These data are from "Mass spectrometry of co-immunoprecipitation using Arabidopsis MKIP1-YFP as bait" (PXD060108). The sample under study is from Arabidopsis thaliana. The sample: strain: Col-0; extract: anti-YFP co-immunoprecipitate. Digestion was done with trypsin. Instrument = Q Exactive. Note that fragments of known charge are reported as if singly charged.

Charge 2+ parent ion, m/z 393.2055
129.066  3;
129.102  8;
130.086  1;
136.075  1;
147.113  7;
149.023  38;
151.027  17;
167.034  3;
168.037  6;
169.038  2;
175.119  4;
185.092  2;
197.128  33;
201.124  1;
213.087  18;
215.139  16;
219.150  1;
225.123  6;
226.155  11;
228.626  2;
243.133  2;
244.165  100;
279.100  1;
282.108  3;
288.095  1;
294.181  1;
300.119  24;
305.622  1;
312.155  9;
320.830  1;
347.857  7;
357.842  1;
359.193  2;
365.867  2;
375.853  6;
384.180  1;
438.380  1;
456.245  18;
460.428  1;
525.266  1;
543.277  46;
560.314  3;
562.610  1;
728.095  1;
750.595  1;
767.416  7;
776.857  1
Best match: EISPDPK
ID confidence: 0.99
Also possible: none
PTMs: none | Theoretical neutral mass: 784.3967 Da | Mass error: -0.3 ppm | Explained intensity: 65% | Backbone bonds with an ion: 5 of 6 | Measured neutral mass: 784.396 Da | Order not shown by the fragments: E1-I2
Interpreted peaks: {"129.102": "y1-H2O", "130.086": "y1-NH3", "147.113": "y1", "185.092": "int. SP", "201.124": "int. IS", "213.087": "int. PD", "215.139": "a2", "225.123": "b2-H2O", "226.155": "y2-H2O", "228.626": "y4 2+", "243.133": "b2", "244.165": "y2", "282.108": "int. SPD-H2O", "300.119": "int. SPD", "312.155": "b3-H2O", "359.193": "y3", "456.245": "y4", "525.266": "y5-H2O", "543.277": "y5"}